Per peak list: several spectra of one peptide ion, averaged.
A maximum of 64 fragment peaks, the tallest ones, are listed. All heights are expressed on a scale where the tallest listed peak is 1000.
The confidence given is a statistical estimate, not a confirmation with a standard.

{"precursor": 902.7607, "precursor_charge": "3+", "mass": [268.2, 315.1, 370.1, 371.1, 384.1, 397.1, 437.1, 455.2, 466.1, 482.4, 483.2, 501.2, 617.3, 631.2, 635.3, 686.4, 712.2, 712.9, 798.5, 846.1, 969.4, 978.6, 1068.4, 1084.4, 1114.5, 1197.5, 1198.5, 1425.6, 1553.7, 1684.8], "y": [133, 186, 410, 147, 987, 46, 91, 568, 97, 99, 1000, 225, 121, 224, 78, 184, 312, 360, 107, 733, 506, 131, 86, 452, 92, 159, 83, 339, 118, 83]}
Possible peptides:
  VAPASGAVPGSQ[Deamidated]MEPEIDSEHGLDGVR	high, 90%
Formula: C113H180N32O43S
Bond coverage: 8 of 26
Order taken from the database: V1-A2, A4-G6, A7-P9, G10-E14, P15-E16, S19-R27
Peaks accounted for:
m/z 268.2: b3
m/z 455.2: a6
m/z 483.2: b6
m/z 635.3: b8-H2O
m/z 712.2: y13++
m/z 846.1: y25+++
m/z 969.4: y9
m/z 978.6: y18++
m/z 1068.4: y20-NH3++ or y20-H2O++
m/z 1084.4: y10
m/z 1197.5: y11
m/z 1198.5: y11 iso1

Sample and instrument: Taxon: Zea mays. Precursor fragmentation: HCD. The fragment scans are low resolution (about ±0.5 m/z).